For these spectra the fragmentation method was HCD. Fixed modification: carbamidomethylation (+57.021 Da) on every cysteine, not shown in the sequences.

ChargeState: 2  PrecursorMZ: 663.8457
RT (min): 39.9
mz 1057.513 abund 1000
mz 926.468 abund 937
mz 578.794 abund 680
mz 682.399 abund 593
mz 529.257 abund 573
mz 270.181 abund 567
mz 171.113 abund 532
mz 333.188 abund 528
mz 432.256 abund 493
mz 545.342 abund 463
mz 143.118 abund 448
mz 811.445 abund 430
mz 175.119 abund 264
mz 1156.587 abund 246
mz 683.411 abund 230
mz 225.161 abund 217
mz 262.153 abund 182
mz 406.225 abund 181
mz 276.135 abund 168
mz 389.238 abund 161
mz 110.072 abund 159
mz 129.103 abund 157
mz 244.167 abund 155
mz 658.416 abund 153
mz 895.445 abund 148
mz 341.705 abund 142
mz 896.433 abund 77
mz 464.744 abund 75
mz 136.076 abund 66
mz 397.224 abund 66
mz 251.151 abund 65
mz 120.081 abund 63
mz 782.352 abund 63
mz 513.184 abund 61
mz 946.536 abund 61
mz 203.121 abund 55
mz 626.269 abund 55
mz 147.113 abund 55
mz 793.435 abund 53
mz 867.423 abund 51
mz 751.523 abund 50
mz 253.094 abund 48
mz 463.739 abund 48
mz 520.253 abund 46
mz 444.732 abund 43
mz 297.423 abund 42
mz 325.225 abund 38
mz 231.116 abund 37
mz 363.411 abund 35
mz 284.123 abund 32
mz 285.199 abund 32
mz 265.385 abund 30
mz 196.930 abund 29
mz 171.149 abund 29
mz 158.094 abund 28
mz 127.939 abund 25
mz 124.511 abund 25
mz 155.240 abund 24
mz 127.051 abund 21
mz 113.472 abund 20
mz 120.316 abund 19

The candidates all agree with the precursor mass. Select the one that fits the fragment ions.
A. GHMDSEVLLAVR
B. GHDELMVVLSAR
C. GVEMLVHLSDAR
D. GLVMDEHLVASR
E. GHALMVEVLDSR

D
Series b and y, matched ions: 1 for A, 4 for B, 1 for C, 19 for D and 2 for E.

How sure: 0.99
Fragment assignments:
m/z 1057.513: y9
m/z 926.468: y8
m/z 578.794: y10^2
m/z 682.399: y6
m/z 529.257: y9^2
m/z 270.181: b3
m/z 171.113: b2
m/z 333.188: y3
m/z 432.256: y4
m/z 545.342: y5
m/z 143.118: a2
m/z 811.445: y7
m/z 175.119: y1
m/z 1156.587: y10
m/z 262.153: y2
m/z 406.225: y7^2
m/z 110.072: imm(H)
m/z 895.445: b8
m/z 341.705: y6^2
m/z 397.224: y7-H2O^2
m/z 251.151: int HL
m/z 782.352: b7
m/z 203.121: int VM-CO
m/z 793.435: y7-H2O
m/z 463.739: y8^2
m/z 520.253: y9-H2O^2
m/z 231.116: int VM
m/z 158.094: y1-NH3